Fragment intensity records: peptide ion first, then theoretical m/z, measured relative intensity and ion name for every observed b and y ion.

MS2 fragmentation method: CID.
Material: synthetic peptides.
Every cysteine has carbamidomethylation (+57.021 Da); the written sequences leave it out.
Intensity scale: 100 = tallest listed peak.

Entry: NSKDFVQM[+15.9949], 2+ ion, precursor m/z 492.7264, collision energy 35
166.053:38 y1
202.082:11 b2
294.112:61 y2
330.177:9 b3
392.189:1 y6(2+)
393.180:28 y3
410.203:7 b7(2+)
435.705:9 y7(2+)
445.204:8 b4
540.249:8 y4
592.273:22 b5
655.276:22 y5
691.341:100 b6
783.371:37 y6
819.400:85 b7
870.403:3 y7

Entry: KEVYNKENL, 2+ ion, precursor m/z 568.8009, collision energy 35
246.145:16 y2
258.145:22 b2
309.166:5 y5(2+)
357.213:44 b3
375.187:5 y3
390.698:3 y6(2+)
440.232:2 y7(2+)
446.232:9 b7(2+)
503.282:69 y4
520.277:31 b4
617.325:73 y5
634.320:22 b5
762.414:42 b6
780.389:80 y6
879.457:100 y7
891.457:25 b7
1008.500:97 y8

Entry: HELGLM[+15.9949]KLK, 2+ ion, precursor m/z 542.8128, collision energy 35
260.197:8 y2
267.109:52 b2
268.167:4 y4(2+)
380.193:12 b3
388.292:4 y3
413.218:8 b7(2+)
437.214:4 b4
469.760:48 b8(2+)
474.283:36 y8(2+)
535.327:12 y4
550.298:4 b5
648.411:8 y5
697.334:12 b6
705.433:36 y6
818.517:100 y7
825.429:20 b7
938.513:24 b8
947.559:32 y8

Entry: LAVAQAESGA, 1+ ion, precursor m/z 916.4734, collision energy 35
284.197:2 b3
355.234:4 b4
434.188:2 y5
483.293:16 b5
554.330:15 b6
562.247:11 y6
633.284:13 y7
683.372:39 b7
732.352:13 y8
770.404:53 b8
803.389:3 y9
827.426:100 b9

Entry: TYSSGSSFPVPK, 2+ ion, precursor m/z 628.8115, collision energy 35
244.166:28 y2
265.118:22 b2
343.234:2 y3
352.150:5 b3
409.724:3 y8(2+)
439.182:2 b4
440.287:23 y4
496.204:9 b5
578.288:6 y11(2+)
583.236:5 b6
587.355:14 y5
670.268:4 b7
674.387:13 y6
761.419:13 y7
817.336:8 b8
818.441:23 y8
905.473:19 y9
992.505:100 y10
1013.457:43 b10
1110.510:5 b11

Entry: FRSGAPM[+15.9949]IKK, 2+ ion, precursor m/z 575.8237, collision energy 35
275.208:14 y2
304.177:9 b2
308.664:3 b6(2+)
382.181:21 b7(2+)
388.292:5 y3
391.209:3 b3
424.239:3 y8(2+)
438.723:12 b8(2+)
448.230:2 b4
502.771:17 b9(2+)
519.267:34 b5
535.327:66 y4
616.320:3 b6
632.380:12 y5
760.439:3 y7
763.356:41 b7
847.471:17 y8
876.440:100 b8
1003.572:3 y9
1004.535:48 b9

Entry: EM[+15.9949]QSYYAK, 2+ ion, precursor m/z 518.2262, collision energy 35
147.113:4 y1
218.150:27 y2
272.642:2 y4(2+)
277.085:22 b2
316.158:5 y5(2+)
380.187:15 y6(2+)
381.213:100 y3
405.144:11 b3
453.705:35 y7(2+)
492.176:16 b4
544.277:49 y4
631.309:67 y5
655.239:15 b5
759.367:67 y6
818.303:4 b6
889.340:15 b7
906.403:9 y7

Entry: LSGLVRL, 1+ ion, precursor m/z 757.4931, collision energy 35
258.145:3 b3
371.229:3 b4
470.297:4 b5
557.377:3 y5
626.398:23 b6
644.409:100 y6

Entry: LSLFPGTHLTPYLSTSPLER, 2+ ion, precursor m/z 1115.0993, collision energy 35
461.276:1 b4
514.298:4 y4
601.330:3 y5
688.875:2 y12(2+)
702.378:3 y6
716.398:1 b7
757.404:4 y13(2+)
789.410:13 y7
807.928:2 y14(2+)
836.439:3 y15(2+)
853.457:10 b8
884.965:100 y16(2+)
902.494:5 y8
958.499:24 y17(2+)
966.541:16 b9
1015.041:5 y18(2+)
1058.557:3 y19(2+)
1065.557:4 y9
1067.588:27 b10
1162.610:68 y10
1164.641:10 b11
1263.658:40 y11
1327.704:3 b12
1376.742:17 y12
1440.789:5 b13
1513.801:13 y13
1527.821:2 b14
1614.849:3 y14
1628.868:1 b15
1671.870:3 y15
1715.900:1 b16
1768.923:17 y16

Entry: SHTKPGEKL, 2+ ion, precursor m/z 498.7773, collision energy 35
225.098:95 b2
260.197:5 y2
326.146:14 b3
389.239:14 y3
433.230:95 b8(2+)
446.261:5 y4
454.241:5 b4
455.261:38 y8(2+)
543.314:43 y5
671.409:29 y6
737.358:24 b7
772.456:100 y7

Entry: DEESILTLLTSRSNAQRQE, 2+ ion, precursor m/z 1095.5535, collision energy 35
631.316:2 y5
745.359:2 y6
752.397:4 y13(2+)
808.939:2 y14(2+)
832.391:6 y7
865.481:3 y15(2+)
901.451:3 b8
908.997:25 y16(2+)
957.998:13 b17(2+)
973.519:27 y17(2+)
988.492:1 y8
1014.535:2 b9
1022.027:12 b18(2+)
1038.040:100 y18(2+)
1358.716:4 b12
1445.748:1 b13
1559.791:2 b14
1630.828:2 b15
1758.887:1 b16

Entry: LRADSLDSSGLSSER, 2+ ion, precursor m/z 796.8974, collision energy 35
270.192:3 b2
341.230:3 b3
391.194:1 y3
456.257:35 b4
478.226:2 y4
525.757:1 y10(2+)
543.289:3 b5
591.310:2 y5
648.331:5 y6
656.373:3 b6
735.363:5 y7
740.355:3 y14(2+)
771.400:89 b7
822.395:100 y8
858.432:2 b8
937.422:10 y9
945.464:2 b9
1002.485:2 b10
1050.506:4 y10
1115.569:8 b11
1137.538:45 y11
1202.601:3 b12
1252.565:6 y12
1289.633:2 b13
1323.602:11 y13
1418.676:11 b14

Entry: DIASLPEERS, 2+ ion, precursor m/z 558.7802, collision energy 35
229.118:8 b2
300.155:8 b3
387.187:9 b4
391.194:2 y3
444.725:15 y8(2+)
500.271:27 b5
501.267:6 y9(2+)
506.259:38 b9(2+)
520.236:2 y4
617.289:100 y5
726.367:1 b7
730.373:15 y6
817.405:17 y7
855.409:2 b8
888.442:25 y8
1011.511:1 b9

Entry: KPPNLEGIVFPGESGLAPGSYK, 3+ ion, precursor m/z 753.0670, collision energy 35
474.779:2 b9(2+)
533.264:2 y11(2+)
548.313:5 b10(2+)
550.335:1 b5
551.282:46 y5
581.791:100 y12(2+)
596.840:3 b11(2+)
622.320:26 y6
625.351:3 b12(2+)
655.325:30 y13(2+)
689.872:24 b13(2+)
704.859:3 y14(2+)
733.388:25 b14(2+)
735.404:10 y7
736.399:5 b7
761.899:2 b15(2+)
789.912:3 y16(2+)
792.425:18 y8
818.441:24 b16(2+)
849.483:3 b8
853.959:44 b17(2+)
879.457:19 y9
930.996:13 b19(2+)
948.551:18 b9
967.997:17 y19(2+)
974.512:4 b20(2+)
1008.500:2 y10
1056.044:1 b21(2+)
1065.521:5 y11
1095.620:45 b10
1162.574:23 y12
1309.642:3 y13
1578.816:1 y16